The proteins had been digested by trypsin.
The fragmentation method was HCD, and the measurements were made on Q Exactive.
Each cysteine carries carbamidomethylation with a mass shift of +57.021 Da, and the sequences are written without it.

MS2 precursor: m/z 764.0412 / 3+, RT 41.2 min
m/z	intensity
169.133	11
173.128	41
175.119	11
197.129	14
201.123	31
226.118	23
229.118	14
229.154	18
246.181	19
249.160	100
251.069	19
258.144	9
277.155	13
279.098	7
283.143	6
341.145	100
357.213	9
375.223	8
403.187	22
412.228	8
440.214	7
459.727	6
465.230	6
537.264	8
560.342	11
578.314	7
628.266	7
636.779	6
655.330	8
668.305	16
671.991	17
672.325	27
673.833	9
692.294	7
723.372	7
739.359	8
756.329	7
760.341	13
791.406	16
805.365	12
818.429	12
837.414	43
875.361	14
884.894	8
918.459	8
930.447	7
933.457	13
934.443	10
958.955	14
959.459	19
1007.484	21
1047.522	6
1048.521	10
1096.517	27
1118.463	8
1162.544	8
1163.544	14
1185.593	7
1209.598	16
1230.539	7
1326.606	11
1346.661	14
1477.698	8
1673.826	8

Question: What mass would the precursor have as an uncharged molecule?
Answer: Applying (m/z − 1.00728) × 3 yields 2289.102 Da.

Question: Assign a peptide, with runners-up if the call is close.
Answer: YIPGADPVMHLYDEEGKEVK
Certainty: very strong, 99%

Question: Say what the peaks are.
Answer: 226.118 [internal-PGA] | 229.154 [y2-NH3+] | 246.181 [y2+] | 249.160 [a2+] | 277.155 [b2+] | 341.145 [internal-PGAD] | 357.213 [y3-H2O+] | 375.223 [y3+] | 465.230 [internal-PVMH] | 537.264 [internal-PGADPV] | 560.342 [y5+] | 578.314 [internal-PVMHL] | 671.991 [y18+++] | 672.325 [y18+++ 13C] | 673.833 [y11++] | 739.359 [y12++] | 818.429 [y7+] | 837.414 [y14++] | 930.447 [y16++] | 933.457 [y8+] | 958.955 [y17++] | 959.459 [y17++ 13C] | 1007.484 [y18++] | 1096.517 [y9+] | 1209.598 [y10+] | 1346.661 [y11+] | 1477.698 [y12+] | 1673.826 [y14+]